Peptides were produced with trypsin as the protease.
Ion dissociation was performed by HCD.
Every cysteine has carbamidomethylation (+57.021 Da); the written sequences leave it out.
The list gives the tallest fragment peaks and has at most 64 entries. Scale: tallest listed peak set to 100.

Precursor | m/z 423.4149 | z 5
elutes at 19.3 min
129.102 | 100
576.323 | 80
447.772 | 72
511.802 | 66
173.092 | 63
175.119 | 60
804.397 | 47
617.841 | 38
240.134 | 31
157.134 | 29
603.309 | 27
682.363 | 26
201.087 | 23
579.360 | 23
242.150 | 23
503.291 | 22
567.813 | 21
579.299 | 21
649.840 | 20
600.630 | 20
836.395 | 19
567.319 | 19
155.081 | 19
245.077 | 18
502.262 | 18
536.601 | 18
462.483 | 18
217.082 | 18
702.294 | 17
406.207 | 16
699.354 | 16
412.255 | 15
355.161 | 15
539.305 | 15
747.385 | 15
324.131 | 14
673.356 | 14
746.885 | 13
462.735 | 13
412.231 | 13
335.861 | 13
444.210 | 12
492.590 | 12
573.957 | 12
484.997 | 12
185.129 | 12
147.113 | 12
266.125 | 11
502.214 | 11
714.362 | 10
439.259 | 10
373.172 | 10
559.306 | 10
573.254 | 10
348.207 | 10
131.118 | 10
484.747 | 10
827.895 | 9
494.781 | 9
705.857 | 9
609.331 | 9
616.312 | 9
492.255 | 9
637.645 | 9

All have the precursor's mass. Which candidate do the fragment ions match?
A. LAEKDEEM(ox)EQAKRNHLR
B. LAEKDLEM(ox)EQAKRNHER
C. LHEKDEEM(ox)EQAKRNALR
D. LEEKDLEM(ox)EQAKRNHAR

Answer: A

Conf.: 0.99
Annotation: 175.12 = y1; 539.31 = y4; 348.21 = y5^2; 412.26 = y6^2; 447.77 = y7^2; 511.80 = y8^2; 576.32 = y9^2; 649.84 = y10^2; 714.36 = y11^2; 836.40 = y13^2; 600.63 = y14^3; 185.13 = b2; 439.26 = y7-17^2; 503.29 = y8-17^2; 567.32 = y9-18^2; 567.81 = y9-17^2; 617.84 = y10-64^2; 682.36 = y11-64^2; 804.40 = y13-64^2; 157.13 = a2; 355.16 = internal-EKD-18; 373.17 = internal-EKD; 444.21 = internal-AEKD; 502.21 = internal-EKDE